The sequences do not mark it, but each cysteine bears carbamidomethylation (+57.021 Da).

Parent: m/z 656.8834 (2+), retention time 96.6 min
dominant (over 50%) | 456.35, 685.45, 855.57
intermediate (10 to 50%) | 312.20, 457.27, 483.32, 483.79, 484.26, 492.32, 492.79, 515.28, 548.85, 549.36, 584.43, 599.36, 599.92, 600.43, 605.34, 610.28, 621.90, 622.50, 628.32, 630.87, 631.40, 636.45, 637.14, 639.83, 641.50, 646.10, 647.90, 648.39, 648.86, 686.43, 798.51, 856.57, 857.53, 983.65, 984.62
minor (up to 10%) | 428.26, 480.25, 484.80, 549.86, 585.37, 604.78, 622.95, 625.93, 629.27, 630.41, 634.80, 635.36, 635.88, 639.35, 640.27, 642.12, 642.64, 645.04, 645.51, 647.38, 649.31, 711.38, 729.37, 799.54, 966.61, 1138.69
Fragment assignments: 456.35 [y4]; 584.43 [y5]; 685.45 [y6]; 798.51 [y7]; 855.57 [y8]; 428.26 [y8^2]; 983.65 [y9]; 492.32 [y9^2]; 548.85 [y10^2]; 515.28 [b5]; 628.32 [b6]; 729.37 [b7]; 1138.69 [b11]; 966.61 [y9-NH3]; 312.20 [b3-H2O]; 610.28 [b6-H2O]; 711.38 [b7-H2O]; 647.90 [precursor-H2O^2]; 457.27 [y4 iso1]; 585.37 [y5 iso1]; 629.27 [b6 iso1]; 686.43 [y6 iso1]; 799.54 [y7 iso1]; 856.57 [y8 iso1]; 984.62 [y9 iso1]
First choice: ESIQGITKPAIR, probability 99%
Formula: C57H101N17O18; Precursor error: +0.9 ppm; Intensity explained: 55%; Cleavages seen: 8 of 11; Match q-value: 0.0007

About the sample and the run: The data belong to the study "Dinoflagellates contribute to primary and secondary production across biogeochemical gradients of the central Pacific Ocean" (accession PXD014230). Experimental condition: organism: marine plankton community; material: particulate biomass on filter; setting: 600 m depth; station: 5. Proteins were cut into peptides with trypsin. Measured on Orbitrap Fusion. Fragment masses are of low resolution, good to about 0.5 m/z.